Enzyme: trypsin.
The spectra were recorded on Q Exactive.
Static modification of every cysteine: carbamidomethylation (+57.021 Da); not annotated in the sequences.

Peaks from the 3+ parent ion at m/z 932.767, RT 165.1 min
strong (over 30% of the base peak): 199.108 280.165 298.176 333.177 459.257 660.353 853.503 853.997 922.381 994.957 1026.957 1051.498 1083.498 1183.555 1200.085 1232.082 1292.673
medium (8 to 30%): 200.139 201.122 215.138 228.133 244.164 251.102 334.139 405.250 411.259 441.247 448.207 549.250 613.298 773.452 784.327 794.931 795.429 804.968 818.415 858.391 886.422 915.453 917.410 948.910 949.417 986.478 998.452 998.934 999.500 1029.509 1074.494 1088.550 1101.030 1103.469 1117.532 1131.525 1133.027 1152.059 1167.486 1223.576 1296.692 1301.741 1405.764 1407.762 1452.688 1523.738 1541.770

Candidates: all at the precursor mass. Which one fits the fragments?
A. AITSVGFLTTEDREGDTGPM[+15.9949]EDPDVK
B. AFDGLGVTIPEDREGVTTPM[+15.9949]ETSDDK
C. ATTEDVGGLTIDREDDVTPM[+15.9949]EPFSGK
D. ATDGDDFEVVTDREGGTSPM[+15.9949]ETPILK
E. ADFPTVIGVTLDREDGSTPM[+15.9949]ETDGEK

Best fit: E

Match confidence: 99%
Peaks accounted for: 280.165 internal PTV-H2O, 298.176 internal PTV, 333.177 y3, 334.139 b3, 411.259 internal PTVI, 448.207 y4, 549.250 y5, 613.298 b6-H2O, 784.327 y14++, 922.381 y8, 948.910 y17++, 949.417 y17++ 13C, 986.478 b19++, 994.957 y19-CH4SO++, 998.452 y18++, 1026.957 y19++, 1051.498 b20-NH3++, 1074.494 y20-H2O++, 1083.498 y20++, 1101.030 y21-CH4SO++, 1133.027 y21++, 1167.486 y11, 1183.555 y22++, 1200.085 y23-CH4SO++, 1232.082 y23++